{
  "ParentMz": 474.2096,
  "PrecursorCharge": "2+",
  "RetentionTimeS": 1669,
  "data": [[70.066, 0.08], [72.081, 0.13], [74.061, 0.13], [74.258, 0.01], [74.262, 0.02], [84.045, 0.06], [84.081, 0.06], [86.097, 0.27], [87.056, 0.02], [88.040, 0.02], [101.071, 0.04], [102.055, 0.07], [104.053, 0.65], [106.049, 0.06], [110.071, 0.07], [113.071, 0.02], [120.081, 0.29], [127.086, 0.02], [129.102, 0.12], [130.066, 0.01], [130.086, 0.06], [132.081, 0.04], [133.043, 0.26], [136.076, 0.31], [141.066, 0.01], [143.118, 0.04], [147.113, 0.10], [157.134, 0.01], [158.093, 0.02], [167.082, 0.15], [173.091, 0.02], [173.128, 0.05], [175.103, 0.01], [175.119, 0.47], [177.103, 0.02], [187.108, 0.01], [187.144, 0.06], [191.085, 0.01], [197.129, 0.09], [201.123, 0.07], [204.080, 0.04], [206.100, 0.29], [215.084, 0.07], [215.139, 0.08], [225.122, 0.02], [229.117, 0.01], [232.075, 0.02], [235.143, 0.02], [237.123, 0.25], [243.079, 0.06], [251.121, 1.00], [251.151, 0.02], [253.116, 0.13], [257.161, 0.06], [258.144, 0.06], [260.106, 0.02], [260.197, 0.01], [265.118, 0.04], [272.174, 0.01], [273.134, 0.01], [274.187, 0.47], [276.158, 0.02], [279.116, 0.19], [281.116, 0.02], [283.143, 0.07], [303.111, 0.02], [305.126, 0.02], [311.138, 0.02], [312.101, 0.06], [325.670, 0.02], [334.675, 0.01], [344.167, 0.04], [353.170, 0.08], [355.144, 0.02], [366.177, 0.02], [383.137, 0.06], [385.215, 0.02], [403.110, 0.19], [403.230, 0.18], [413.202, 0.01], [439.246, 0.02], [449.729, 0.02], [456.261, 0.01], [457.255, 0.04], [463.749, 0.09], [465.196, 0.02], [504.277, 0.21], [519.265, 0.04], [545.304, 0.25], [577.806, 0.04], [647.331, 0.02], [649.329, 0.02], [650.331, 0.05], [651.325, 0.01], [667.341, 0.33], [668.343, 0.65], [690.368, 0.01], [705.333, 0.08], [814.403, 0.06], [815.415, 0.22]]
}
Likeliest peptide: [-17.0265]-QMC[+57.0215]AAEVR - 0.95
Formula: C37H62N12O13S2 | Monoisotopic mass: 946.4001 Da | Intensity explained: 32% | Backbone bonds with an ion: 5 of 7 | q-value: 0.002 | Protein match: VWFC domain-containing protein (PSYICH_LOCUS3564, A0A9P0G9B8) | Residues: 180-187 | Organism: Psylliodes chrysocephalus | Precursor neutral mass: 946.405 Da | Order not fixed by the main ion series: Q1-M2
Matched peaks: 72.081 -> imm(V), 84.045 -> a1, 101.071 -> imm(Q), 102.055 -> imm(E), 104.053 -> imm(M), 133.043 -> imm(C(cam)), 158.093 -> y1-NH3, 175.119 -> y1, 215.084 -> a2, 243.079 -> b2, 257.161 -> y2-NH3, 274.187 -> y2, 303.111 -> internal C[+57.0215]AA, 344.167 -> y6-H2O^2, 353.170 -> y6^2, 385.215 -> y3-H2O, 403.110 -> b3, 403.230 -> y3, 456.261 -> y4-H2O, 545.304 -> y5, 705.333 -> y6

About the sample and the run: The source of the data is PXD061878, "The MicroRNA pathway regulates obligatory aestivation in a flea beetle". Source organism: Psylliodes chrysocephalus. Sample details: material: whole body, adult females (pool of 4). Cleaved with trypsin. Run on Q Exactive, fragmented with HCD.